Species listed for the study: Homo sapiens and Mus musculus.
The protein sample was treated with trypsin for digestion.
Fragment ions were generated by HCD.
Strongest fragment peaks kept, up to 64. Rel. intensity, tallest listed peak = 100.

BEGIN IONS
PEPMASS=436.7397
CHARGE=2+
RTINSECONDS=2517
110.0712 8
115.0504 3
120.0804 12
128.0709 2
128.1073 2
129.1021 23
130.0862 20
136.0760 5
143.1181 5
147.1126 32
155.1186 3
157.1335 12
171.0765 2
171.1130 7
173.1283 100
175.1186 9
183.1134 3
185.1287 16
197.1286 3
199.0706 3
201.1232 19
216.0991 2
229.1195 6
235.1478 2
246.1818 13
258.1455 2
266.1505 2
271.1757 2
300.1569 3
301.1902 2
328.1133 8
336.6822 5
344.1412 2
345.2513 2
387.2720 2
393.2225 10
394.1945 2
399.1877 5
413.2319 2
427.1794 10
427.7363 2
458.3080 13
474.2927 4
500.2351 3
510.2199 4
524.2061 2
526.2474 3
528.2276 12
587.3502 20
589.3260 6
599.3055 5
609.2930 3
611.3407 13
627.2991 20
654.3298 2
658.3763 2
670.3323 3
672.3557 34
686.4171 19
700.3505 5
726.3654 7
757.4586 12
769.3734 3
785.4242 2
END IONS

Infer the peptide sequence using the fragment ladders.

Precursor record: m/z 436.7397 | charge 2+ | neutral mass 871.465 Da.

We read the y series from the C-terminus, starting from water plus a proton (19.018):
y1 147.1126: +128.0948 = K
y2 246.1818: +99.0692 = V
y3 345.2513: +99.0695 = V
y4 474.2927: +129.0414 = E
y5 587.3502: +113.0575 = P(+15.99)
y7 757.4586: +170.1084 = perhaps A + V, or G + L/I (order unknown)
From the final y ion to the whole peptide (MH+): 115.01 = D

We read the b series from the N-terminus, starting from a proton (1.007):
b2 229.1195: +228.1122 = perhaps D + L/I, or E + V, or M + P (order unknown)
b 399.1877: +170.0682 = an open gap
b 528.2276: +129.0399 = E
b 627.2991: +99.0715 = V
b 726.3654: +99.0663 = V
Interval from the last b ion to the full peptide (MH+ less H2O): 128.10 = K

Between the cleavages of b 229.1195 and y 757.4586, by the precursor mass: 113.10 = L/I
Between the cleavages of b 229.1195 and y 587.3502, by the precursor mass: 57.01 = G

The peptide in the match is DIGP[+15.9949]EVVK, at 871.465 Da by calculation. Note that the steps do not separate L from I.

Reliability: 0.90
Fragment assignments:
y1	147.11
y1-H2O	129.10
b6	627.30
y1-NH3	130.09
y5	587.35
a2	201.12
y2	246.18
b5	528.23
y7	757.46
b7	726.37
b2	229.12
a6	599.31
b4	399.19
b5-H2O	510.22
y4	474.29
b6-H2O	609.29
a5	500.24
y3	345.25
a3	258.15
precursor-H2O²⁺	427.74